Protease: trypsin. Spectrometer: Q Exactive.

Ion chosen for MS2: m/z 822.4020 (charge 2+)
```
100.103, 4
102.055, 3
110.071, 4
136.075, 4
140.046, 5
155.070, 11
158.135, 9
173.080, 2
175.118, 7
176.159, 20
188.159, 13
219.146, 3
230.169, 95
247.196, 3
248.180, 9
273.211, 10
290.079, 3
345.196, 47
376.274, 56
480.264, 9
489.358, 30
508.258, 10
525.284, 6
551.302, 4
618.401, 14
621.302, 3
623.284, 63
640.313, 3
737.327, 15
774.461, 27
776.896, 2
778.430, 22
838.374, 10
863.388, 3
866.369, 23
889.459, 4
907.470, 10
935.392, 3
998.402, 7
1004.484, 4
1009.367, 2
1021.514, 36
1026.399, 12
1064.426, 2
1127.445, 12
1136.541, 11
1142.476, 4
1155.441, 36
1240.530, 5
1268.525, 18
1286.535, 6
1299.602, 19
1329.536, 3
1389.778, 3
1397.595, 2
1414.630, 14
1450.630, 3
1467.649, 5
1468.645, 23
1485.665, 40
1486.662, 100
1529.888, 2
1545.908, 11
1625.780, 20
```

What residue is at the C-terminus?
It is lysine (K).

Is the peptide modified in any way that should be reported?
Yes. Modification list: a TMT 6/10/11-plex tag on the N-terminus, deamidation on N1, carbamidomethylation on C6 and a TMT 6/10/11-plex tag on K9.

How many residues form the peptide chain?
It contains 9 residues.

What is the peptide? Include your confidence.
[TMT6plex]-N[Deamidated]YDNEC[Carbamidomethyl]ELK[TMT6plex] [0.99]

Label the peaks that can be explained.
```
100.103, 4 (n/a)
102.055, 3 (E immonium)
110.071, 4 (n/a)
136.075, 4 (Y immonium)
140.046, 5 (n/a)
155.070, 11 (n/a)
158.135, 9 (n/a)
173.080, 2 (n/a)
175.118, 7 (n/a)
176.159, 20 (n/a)
188.159, 13 (n/a)
219.146, 3 (n/a)
230.169, 95 (intact tag)
247.196, 3 (n/a)
248.180, 9 (n/a)
273.211, 10 (n/a)
290.079, 3 (internal EC[Carbamidomethyl])
345.196, 47 (b1)
376.274, 56 (y1)
480.264, 9 (a2)
489.358, 30 (y2)
508.258, 10 (b2)
525.284, 6 (n/a)
551.302, 4 (n/a)
618.401, 14 (y3)
621.302, 3 (n/a)
623.284, 63 (b3)
640.313, 3 (n/a)
737.327, 15 (b4)
774.461, 27 (n/a)
776.896, 2 (n/a)
778.430, 22 (y4)
838.374, 10 (a5)
863.388, 3 (n/a)
866.369, 23 (b5)
889.459, 4 (y5-H2O)
907.470, 10 (y5)
935.392, 3 (n/a)
998.402, 7 (a6)
1004.484, 4 (y6-NH3)
1009.367, 2 (b6-NH3)
1021.514, 36 (y6)
1026.399, 12 (b6)
1064.426, 2 (n/a)
1127.445, 12 (a7)
1136.541, 11 (y7)
1142.476, 4 (n/a)
1155.441, 36 (b7)
1240.530, 5 (a8)
1268.525, 18 (b8)
1286.535, 6 (n/a)
1299.602, 19 (y8)
1329.536, 3 (n/a)
1389.778, 3 (n/a)
1397.595, 2 (n/a)
1414.630, 14 (n/a)
1450.630, 3 (n/a)
1467.649, 5 (n/a)
1468.645, 23 (n/a)
1485.665, 40 (n/a)
1486.662, 100 (n/a)
1529.888, 2 (n/a)
1545.908, 11 (n/a)
1625.780, 20 (n/a)
```

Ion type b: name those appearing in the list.
b1, b2, b3, b4, b5, b6, b7 and b8.

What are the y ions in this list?
y1, y2, y3, y4, y5, y6, y7 and y8.

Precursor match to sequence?
The mass error is -1.2 ppm, as the calculated m/z is 822.4030.

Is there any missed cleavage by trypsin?
None present.